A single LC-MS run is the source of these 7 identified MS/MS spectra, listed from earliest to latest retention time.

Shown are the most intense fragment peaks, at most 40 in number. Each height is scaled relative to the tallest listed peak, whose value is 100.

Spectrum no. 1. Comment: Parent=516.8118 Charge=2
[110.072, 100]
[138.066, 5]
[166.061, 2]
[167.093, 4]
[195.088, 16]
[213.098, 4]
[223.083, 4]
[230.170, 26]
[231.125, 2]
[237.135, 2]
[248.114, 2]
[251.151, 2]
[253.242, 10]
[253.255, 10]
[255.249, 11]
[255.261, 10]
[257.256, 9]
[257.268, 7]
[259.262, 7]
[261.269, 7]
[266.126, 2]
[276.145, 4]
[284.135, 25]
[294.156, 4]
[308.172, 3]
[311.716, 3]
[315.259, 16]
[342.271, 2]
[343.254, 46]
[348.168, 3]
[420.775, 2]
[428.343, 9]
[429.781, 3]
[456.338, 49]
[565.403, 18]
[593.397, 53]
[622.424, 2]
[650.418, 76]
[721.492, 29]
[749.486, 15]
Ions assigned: 284.135 is y3; 343.254 is b1; 456.338 is b2; 593.397 is b3; 650.418 is b4; 749.486 is b5; 266.126 is y3-H2O; 315.259 is a1; 428.343 is a2; 565.403 is a3; 622.424 is a4; 721.492 is a5; 167.093 is int HG-CO; 195.088 is int HG; 237.135 is int VH; 251.151 is int LH; 294.156 is int HGV; 308.172 is int LHG; 110.072 is imm H; 230.170 is cleaved tag
Best match: [TMT6plex]-LLHGVHGA
Estimated confidence: 0.95
Bonds covered: 5 of 7 | Observed mass: 1031.609 Da | Stretches of unproven order: H6-A8

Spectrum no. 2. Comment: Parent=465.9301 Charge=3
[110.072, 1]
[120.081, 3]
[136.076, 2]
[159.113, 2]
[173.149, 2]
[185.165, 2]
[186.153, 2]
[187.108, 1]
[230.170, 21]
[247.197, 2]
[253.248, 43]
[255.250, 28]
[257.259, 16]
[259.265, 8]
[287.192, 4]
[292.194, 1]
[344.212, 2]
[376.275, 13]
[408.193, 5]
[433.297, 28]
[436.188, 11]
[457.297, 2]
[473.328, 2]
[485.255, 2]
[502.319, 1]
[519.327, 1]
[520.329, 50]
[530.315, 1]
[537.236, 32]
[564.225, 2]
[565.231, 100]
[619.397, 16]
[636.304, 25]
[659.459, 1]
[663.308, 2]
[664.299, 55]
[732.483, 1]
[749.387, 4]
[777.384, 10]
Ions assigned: 376.275 is y1; 433.297 is y2; 520.329 is y3; 619.397 is y4; 732.483 is y5; 287.192 is b1; 436.188 is b2; 565.231 is b3; 664.299 is b4; 777.384 is b5; 502.319 is y3-H2O; 408.193 is a2; 537.236 is a3; 636.304 is a4; 749.387 is a5; 159.113 is int VS-CO; 187.108 is int VS; 230.170 is cleaved tag
Best match: [+229.1629]-GC[+45.9877]EVIVSGK[+229.1629]
Estimated confidence: 0.90
Observed mass: 1394.768 Da

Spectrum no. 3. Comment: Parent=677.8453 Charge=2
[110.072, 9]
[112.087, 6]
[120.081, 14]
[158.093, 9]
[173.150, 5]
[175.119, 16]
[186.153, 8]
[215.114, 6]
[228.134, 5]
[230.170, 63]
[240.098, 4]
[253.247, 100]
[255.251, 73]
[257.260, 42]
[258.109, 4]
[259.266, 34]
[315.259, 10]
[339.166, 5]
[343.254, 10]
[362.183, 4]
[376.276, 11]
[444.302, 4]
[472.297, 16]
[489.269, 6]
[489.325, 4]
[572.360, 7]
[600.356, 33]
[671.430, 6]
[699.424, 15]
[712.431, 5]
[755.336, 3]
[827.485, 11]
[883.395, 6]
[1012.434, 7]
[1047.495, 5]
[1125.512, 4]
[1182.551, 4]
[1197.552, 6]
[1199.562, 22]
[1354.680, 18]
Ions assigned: 175.119 is y1; 755.336 is y6; 883.395 is y7; 1012.434 is y8; 343.254 is b1; 472.297 is b2; 600.356 is b3; 699.424 is b4; 827.485 is b5; 158.093 is y1-NH3; 215.114 is y2-NH3; 362.183 is y3-NH3; 315.259 is a1; 444.302 is a2; 572.360 is a3; 671.430 is a4; 1354.680 is parent; 112.087 is imm R-NH3; 120.081 is imm F; 230.170 is cleaved tag
Best match: [+229.1629]-LEQVQC[+45.9877]FGR
Estimated confidence: 0.90
Observed mass: 1353.676 Da

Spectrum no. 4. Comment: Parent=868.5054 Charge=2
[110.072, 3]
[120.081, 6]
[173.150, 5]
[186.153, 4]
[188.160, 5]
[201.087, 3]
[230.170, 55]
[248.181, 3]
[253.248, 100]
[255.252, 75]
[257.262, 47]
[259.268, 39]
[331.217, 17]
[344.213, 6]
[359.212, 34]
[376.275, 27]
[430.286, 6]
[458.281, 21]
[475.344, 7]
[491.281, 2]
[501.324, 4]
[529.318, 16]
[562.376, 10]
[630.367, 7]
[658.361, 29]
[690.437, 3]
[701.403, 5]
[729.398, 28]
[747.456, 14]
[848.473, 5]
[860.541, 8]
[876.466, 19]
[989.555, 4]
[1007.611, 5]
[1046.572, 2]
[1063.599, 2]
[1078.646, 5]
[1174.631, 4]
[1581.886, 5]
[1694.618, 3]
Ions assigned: 376.275 is y1; 475.344 is y2; 562.376 is y3; 690.437 is y4; 747.456 is y5; 860.541 is y6; 1007.611 is y7; 1078.646 is y8; 359.212 is b1; 458.281 is b2; 529.318 is b3; 658.361 is b4; 729.398 is b5; 876.466 is b6; 989.555 is b7; 1046.572 is b8; 1174.631 is b9; 331.217 is a1; 430.286 is a2; 501.324 is a3; 630.367 is a4; 701.403 is a5; 848.473 is a6; 201.087 is int AE; 120.081 is imm F; 230.170 is cleaved tag
Best match: [TMT6plex]-EVAEAFLGQSVK[TMT6plex]
Estimated confidence: 0.99
Bonds covered: 11 of 11 | Observed mass: 1734.996 Da | Stretches of unproven order: none

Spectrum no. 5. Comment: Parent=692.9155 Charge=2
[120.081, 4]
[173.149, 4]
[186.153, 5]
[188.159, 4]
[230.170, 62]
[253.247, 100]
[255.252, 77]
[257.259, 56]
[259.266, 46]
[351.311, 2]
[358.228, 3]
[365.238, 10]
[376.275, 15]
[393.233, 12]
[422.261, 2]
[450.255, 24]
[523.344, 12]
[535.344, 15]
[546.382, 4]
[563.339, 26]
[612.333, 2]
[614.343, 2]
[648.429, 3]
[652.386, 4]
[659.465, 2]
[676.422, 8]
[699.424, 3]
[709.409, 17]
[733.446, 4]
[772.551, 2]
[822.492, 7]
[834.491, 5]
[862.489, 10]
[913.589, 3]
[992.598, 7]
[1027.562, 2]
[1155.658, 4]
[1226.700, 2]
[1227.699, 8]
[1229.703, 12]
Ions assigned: 376.275 is y1; 523.344 is y2; 652.386 is y3; 709.409 is y4; 822.492 is y5; 992.598 is y7; 393.233 is b1; 450.255 is b2; 563.339 is b3; 676.422 is b4; 733.446 is b5; 862.489 is b6; 365.238 is a1; 422.261 is a2; 535.344 is a3; 648.429 is a4; 834.491 is a6; 120.081 is imm F; 230.170 is cleaved tag
Best match: [TMT6plex]-YGLIGEFK[TMT6plex]
Estimated confidence: 0.99
Bonds covered: 7 of 7 | Observed mass: 1383.816 Da | Stretches of unproven order: none

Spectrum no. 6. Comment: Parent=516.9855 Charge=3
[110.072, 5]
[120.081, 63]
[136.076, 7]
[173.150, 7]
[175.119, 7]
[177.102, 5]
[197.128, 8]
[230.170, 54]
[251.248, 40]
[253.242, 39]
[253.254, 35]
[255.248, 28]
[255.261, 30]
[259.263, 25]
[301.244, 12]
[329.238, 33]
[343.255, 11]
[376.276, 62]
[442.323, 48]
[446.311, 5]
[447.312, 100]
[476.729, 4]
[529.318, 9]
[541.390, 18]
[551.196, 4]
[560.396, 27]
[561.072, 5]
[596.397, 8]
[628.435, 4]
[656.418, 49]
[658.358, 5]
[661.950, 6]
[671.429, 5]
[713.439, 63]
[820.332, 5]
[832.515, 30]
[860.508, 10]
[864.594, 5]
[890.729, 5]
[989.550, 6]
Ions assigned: 376.276 is y1; 447.312 is y2; 560.396 is y3; 329.238 is b1; 442.323 is b2; 541.390 is b3; 656.418 is b4; 713.439 is b5; 860.508 is b6; 989.550 is b7; 671.429 is y4-H2O; 301.244 is a1; 832.515 is a6; 120.081 is imm F; 230.170 is cleaved tag
Best match: [TMT6plex]-VLVDGFEIAK[TMT6plex]
Estimated confidence: 0.99
Bonds covered: 9 of 9 | Observed mass: 1547.935 Da | Stretches of unproven order: none

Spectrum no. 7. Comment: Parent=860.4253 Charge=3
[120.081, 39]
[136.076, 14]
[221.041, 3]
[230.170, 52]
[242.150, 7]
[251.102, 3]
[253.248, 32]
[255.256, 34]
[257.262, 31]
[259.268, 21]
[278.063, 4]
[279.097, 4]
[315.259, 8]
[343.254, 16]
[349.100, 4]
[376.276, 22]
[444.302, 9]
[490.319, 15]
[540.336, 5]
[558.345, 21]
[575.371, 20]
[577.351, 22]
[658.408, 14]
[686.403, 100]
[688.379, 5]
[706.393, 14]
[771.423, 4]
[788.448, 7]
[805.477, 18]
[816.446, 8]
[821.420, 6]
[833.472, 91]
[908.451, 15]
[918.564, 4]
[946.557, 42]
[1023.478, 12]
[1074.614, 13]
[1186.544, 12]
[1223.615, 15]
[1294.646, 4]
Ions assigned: 376.276 is y1; 490.319 is y2; 577.351 is y3; 706.393 is y4; 821.420 is y5; 908.451 is y6; 1023.478 is y7; 1186.544 is y8; 343.254 is b1; 444.302 is b2; 558.345 is b3; 686.403 is b4; 833.472 is b5; 946.557 is b6; 1074.614 is b7; 1223.615 is b8; 1294.646 is b9; 688.379 is y4-H2O; 540.336 is b3-H2O; 816.446 is b5-NH3; 315.259 is a1; 658.408 is a4; 805.477 is a5; 918.564 is a6; 221.041 is int C[+45.9877]A; 242.150 is int LQ; 251.102 is int YD-CO; 278.063 is int QC[+45.9877]; 279.097 is int YD; 349.100 is int QC[+45.9877]A; 120.081 is imm F; 136.076 is imm Y; 230.170 is cleaved tag
Best match: [+229.1629]-LTNQFLQC[+45.9877]AVYDSDESNK[+229.1629]
Estimated confidence: 0.90
Observed mass: 2578.254 Da

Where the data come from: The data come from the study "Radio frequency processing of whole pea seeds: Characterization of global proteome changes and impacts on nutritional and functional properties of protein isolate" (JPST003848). Origin (species): Lathyrus oleraceus subsp. oleraceus. The sample: material: seed protein isolate. Cleavage enzyme: trypsin. The mass spectrometer used for acquisition was Q Exactive.